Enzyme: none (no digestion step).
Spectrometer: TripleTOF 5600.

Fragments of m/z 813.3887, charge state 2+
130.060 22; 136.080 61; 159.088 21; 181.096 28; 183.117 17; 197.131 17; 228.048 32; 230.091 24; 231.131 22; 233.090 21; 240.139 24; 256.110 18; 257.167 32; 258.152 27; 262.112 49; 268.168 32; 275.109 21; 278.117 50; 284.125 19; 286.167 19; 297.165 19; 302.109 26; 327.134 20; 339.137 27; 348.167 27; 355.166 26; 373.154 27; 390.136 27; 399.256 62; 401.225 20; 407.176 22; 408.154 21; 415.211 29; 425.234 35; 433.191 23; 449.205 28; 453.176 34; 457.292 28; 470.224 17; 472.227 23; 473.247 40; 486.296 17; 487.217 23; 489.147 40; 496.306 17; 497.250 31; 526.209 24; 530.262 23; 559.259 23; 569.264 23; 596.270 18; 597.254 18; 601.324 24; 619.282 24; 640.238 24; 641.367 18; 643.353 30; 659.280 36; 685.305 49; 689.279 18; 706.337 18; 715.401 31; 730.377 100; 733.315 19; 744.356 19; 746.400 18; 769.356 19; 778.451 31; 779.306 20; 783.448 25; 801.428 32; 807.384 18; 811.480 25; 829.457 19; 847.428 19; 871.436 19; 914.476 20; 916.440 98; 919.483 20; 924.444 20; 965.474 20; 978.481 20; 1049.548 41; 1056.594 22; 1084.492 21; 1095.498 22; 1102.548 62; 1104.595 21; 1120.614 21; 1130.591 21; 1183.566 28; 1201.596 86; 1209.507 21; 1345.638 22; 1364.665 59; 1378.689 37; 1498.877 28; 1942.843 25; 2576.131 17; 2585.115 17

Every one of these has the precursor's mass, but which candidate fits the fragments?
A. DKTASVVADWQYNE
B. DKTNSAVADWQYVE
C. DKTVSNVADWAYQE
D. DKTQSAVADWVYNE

Best fit: D

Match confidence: strong
Interpreted peaks:
- 262.112: y2
- 473.247: b4
- 730.377: b7
- 801.428: b8
- 401.225: b8++
- 916.440: b9
- 1102.548: b10
- 1201.596: b11
- 601.324: b11++
- 1364.665: b12
- 407.176: y3-H2O
- 408.154: y3-NH3
- 1084.492: b10-H2O
- 1183.566: b11-H2O
- 240.139: internal SAV-H2O
- 258.152: internal SAV
- 373.154: internal ADW
- 472.227: internal VADW
- 136.080: imm Y